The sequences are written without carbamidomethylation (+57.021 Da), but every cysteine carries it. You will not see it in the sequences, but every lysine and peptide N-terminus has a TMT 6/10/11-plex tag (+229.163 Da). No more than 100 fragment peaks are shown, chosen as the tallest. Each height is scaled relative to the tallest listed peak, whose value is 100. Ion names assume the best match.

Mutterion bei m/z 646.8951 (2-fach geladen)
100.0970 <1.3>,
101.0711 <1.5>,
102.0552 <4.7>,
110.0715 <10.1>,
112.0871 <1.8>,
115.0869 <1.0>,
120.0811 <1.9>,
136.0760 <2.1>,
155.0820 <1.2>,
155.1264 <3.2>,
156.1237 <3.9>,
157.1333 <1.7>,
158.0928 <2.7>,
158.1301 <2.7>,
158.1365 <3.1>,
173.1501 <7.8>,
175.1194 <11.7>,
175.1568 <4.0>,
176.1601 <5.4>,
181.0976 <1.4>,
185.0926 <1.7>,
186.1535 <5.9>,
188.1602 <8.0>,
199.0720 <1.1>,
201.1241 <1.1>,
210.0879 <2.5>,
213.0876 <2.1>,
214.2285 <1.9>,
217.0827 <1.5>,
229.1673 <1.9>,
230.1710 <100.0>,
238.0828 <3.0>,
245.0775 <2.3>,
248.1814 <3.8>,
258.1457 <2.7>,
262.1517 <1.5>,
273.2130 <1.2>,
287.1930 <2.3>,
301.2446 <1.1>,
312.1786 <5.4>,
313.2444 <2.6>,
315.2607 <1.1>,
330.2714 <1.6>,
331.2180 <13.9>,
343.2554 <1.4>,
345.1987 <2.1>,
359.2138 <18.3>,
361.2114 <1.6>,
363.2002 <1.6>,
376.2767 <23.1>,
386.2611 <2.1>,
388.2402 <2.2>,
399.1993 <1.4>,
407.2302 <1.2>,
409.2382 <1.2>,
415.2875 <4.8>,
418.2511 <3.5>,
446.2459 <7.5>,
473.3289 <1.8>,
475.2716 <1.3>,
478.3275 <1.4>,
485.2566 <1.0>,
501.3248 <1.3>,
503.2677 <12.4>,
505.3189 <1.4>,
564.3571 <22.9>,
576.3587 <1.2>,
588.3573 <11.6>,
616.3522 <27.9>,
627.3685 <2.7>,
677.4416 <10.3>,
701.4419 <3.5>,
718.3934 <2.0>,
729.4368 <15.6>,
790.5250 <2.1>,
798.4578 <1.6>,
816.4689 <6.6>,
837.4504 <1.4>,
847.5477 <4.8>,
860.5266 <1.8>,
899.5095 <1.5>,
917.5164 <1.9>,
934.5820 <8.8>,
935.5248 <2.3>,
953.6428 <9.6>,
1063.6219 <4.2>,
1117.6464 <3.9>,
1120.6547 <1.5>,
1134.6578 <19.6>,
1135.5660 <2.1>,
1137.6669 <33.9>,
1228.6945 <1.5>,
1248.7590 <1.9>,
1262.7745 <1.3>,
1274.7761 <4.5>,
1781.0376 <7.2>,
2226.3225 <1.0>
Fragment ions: 376.2767: y1 +K, 564.3571: y3 +ST, 677.4416: y4 +I, 790.5250: y5 +L, 847.5477: y6 +G, 934.5820: y7 +S, 359.2138: b1 +E, 446.2459: b2 +S, 503.2677: b3 +G, 616.3522: b4 +L, 729.4368: b5 +I, 816.4689: b6 +S, 917.5164: b7 +T, 485.2566: b3-H2O, 798.4578: b6-H2O, 899.5095: b7-H2O, 331.2180: a1, 418.2511: a2, 475.2716: a3, 588.3573: a4, 701.4419: a5, 258.1457: internal SGL, 102.0552: E immonium, 230.1710: cleaved tag
ID: ESGLISTK
P(correct): 0.99
Runners-up: none
PTMs: only the fixed ones; Chemical formula: C51[13C]8H103N11[15N]2O18; Mass error: +0.3 ppm; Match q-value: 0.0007; Species: Homo sapiens; Precursor neutral mass: 1291.776 Da

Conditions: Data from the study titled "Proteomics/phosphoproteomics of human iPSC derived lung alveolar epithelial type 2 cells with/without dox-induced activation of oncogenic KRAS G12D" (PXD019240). organism=Homo sapiens. Conditions of this sample: strain: iPSC line with NKX2-1 GFP and SFTPC tdTomato reporters; material: iPSC-derived alveolar epithelial type 2 cells; genotype: doxycycline-inducible KRAS G12D in AAVS1; extract: whole proteome; tmt mix: doxycycline vs vehicle. Proteins were cut into peptides with trypsin. Which instrument? Q Exactive HF-X. Where isotope peaks gave a fragment's charge, it was converted to its singly charged m/z.